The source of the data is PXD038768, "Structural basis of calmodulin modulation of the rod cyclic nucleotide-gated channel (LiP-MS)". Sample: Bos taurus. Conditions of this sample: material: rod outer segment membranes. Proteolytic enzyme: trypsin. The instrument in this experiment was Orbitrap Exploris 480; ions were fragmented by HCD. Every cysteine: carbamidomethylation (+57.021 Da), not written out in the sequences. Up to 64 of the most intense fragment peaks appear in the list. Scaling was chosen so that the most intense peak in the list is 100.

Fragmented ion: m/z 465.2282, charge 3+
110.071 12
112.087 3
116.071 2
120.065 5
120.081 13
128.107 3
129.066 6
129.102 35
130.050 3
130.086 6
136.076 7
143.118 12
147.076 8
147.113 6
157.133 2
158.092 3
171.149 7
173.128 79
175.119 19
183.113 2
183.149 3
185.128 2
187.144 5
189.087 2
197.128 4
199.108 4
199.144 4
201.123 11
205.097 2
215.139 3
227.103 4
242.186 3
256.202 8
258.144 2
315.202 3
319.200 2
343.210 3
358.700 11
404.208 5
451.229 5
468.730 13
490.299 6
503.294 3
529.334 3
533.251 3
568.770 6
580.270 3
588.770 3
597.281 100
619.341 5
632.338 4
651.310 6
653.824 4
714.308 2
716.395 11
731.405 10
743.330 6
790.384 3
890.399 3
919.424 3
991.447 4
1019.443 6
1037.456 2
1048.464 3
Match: SLGAEERAEFER, 0.99
Elemental formula: C58H92N18O22
Explained intensity: 56%
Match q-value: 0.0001
Observed mass: 1392.663 Da
Stretches of unproven order: F10-E11
Peak labels:
175.119,y1
451.229,y3
580.270,y4
651.310,y5
404.208,y6++
468.730,y7++
533.251,y8++
568.770,y9++
597.281,y10++
653.824,y11++
201.123,b2
258.144,b3
158.092,y1-NH3
790.384,y6-NH3
919.424,y7-NH3
1048.464,y8-NH3
588.770,y10-NH3++
183.113,b2-H2O
173.128,a2
129.066,internal GA
112.087,imm R-NH3
120.081,imm F